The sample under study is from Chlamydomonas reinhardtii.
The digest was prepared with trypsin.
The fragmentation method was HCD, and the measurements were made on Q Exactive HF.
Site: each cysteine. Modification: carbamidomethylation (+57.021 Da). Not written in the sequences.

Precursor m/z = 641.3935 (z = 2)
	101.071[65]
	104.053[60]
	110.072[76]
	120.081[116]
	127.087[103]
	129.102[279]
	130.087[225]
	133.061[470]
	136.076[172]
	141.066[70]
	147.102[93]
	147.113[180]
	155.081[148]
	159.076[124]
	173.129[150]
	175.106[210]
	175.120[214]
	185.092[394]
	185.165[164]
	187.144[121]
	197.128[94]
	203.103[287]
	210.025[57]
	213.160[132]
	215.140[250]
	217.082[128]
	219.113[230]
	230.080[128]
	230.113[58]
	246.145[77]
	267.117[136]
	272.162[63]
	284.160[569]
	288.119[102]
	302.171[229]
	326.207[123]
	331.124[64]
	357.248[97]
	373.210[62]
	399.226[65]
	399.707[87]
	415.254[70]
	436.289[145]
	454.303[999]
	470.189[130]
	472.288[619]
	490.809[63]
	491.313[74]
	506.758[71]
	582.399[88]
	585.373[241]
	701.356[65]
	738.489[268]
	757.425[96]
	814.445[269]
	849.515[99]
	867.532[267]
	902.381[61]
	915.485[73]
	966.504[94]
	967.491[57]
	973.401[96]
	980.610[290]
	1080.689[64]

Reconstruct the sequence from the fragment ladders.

With m/z 641.3935 and charge 2+, the precursor has a neutral mass of 1280.772 Da.

y ions, from the C-terminus, starting at water plus a proton (19.018):
y1 147.113: +128.095 = K
y3 357.248: +210.135 = possibly L/I + P
y4 454.303: +97.055 = P
y5 582.399: +128.096 = K
y(n) 738.489: +156.090 = possibly R, or G + V
y(n) 867.532: +129.043 = E
y(n) 980.610: +113.078 = L/I
Remainder from the last y ion to MH+: 301.17 = an open gap

b series | from N-terminus | start H+ (1.007):
b2 203.103: +202.096 = possibly A + M, or T + T
b3 302.171: +99.068 = V
b4 415.254: +113.083 = L/I

Putting the steps together: <gap 202.096>VLE<gap 156.090>KP<gap 210.135>K. This is not a full sequence. Mass does not tell L from I, so L stands for either.

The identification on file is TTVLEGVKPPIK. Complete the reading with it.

TT weighs 202.095, for the gap of 202.096.
GV weighs 156.090, for the gap of 156.090.
PI weighs 210.137, for the gap of 210.135.
Whole peptide: calculated 1280.770 Da, measured 1280.772.

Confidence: 99%
Peak annotations:
ion	m/z
y1	147.113
y3	357.248
y4	454.303
y5	582.399
y7	738.489
y8	867.532
y9	980.610
y9^2	490.809
b2	203.103
b3	302.171
b4	415.254
y1-H2O	129.102
y1-NH3	130.087
y4-H2O	436.289
y8-H2O	849.515
b2-H2O	185.092
b3-H2O	284.160
a2	175.106
internal VL-CO	185.165
internal VL	213.160
internal VLEG	399.226
y9^2 M+1	491.313